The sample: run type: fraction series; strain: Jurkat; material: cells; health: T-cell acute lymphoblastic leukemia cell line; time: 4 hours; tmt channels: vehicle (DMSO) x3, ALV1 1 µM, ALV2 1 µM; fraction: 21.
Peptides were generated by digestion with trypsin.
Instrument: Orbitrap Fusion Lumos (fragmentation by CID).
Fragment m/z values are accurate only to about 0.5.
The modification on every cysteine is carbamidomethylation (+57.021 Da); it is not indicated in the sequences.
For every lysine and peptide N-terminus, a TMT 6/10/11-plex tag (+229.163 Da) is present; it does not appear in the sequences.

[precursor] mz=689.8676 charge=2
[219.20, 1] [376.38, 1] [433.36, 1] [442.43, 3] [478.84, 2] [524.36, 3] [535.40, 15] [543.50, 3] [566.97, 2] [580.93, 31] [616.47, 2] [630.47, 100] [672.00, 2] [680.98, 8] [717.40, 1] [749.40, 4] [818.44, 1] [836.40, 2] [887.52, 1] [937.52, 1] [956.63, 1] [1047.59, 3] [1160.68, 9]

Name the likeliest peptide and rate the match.
* LVTSPCCIVT (confidence 99%)

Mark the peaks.
b4 630.47
b8 1160.68
precursor-H2O^2 680.98
y6 749.40
b3 543.50
b7 1047.59
b2 442.43
b6 887.52
y7-H2O 818.44
y2 219.20

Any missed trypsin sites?
None present.

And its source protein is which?
Heat shock protein HSP 90-alpha (HSP90AA1, P07900), residues 592 to 601.

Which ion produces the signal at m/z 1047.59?
Ion: b7. m/z: 1047.59. Corresponds to the first 7 residues (LVTSPCC), charge 1+.

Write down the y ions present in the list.
y2 and y6.